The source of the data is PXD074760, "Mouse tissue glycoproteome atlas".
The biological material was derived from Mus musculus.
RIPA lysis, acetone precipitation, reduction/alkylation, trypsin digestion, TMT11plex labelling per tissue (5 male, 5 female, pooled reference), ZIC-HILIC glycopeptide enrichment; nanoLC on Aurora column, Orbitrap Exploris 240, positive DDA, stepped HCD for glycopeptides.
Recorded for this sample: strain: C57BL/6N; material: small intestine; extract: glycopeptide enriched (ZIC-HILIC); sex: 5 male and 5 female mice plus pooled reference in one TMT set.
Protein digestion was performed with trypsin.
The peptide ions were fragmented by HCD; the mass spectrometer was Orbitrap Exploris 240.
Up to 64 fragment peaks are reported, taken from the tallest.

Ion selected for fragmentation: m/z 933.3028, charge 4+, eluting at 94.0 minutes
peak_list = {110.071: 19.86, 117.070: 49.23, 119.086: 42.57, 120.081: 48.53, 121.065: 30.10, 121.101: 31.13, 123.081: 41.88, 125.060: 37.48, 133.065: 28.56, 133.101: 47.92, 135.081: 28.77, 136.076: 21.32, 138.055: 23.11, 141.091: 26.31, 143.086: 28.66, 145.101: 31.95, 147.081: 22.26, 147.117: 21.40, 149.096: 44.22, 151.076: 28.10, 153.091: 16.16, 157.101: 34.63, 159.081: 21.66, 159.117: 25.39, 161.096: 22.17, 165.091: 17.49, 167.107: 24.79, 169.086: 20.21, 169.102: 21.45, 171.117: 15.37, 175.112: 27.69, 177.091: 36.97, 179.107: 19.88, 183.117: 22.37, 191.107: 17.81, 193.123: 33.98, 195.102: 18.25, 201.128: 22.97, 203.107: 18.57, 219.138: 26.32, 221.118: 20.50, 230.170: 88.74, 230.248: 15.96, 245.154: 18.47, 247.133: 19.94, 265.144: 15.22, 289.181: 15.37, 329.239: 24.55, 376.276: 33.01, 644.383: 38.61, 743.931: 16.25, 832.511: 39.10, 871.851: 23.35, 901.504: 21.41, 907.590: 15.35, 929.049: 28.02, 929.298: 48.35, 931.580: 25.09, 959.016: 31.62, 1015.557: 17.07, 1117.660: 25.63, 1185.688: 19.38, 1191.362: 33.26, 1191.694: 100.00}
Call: (tmt)-VLSDLGEGEK(tmt)VTDDIIIK(tmt)WVNQTLK(tmt)
Match probability: 90%
PTMs: a TMT 6/10/11-plex tag on the N-terminus, a TMT 6/10/11-plex tag on K10, a TMT 6/10/11-plex tag on K18 and a TMT 6/10/11-plex tag on K25
Chemical formula: C158[13C]16H289N35[15N]4O49
Mass error: +2.2 ppm
Share of listed intensity explained: 26%
Cleavages seen: 10 of 24
Source protein: Plastin-1 (Pls1, Q3V0K9)
Location: 508-532
Stretches of unproven order: L2-D4, L5-K10, V11-D13, I16-K18, N21-L24
Annotation:
mz,ion
230.170,whole tag
329.239,b(1)
376.276,y(1)
644.383,b(4)
743.931,b(10)++
832.511,y(5)
871.851,b(18)+++
901.504,b(13)++
907.590,y(11)++
929.049,p-NH3++++
929.298,p-NH3++++ isotope
931.580,y(6)
959.016,b(14)++
1015.557,b(15)++
1117.660,y(7)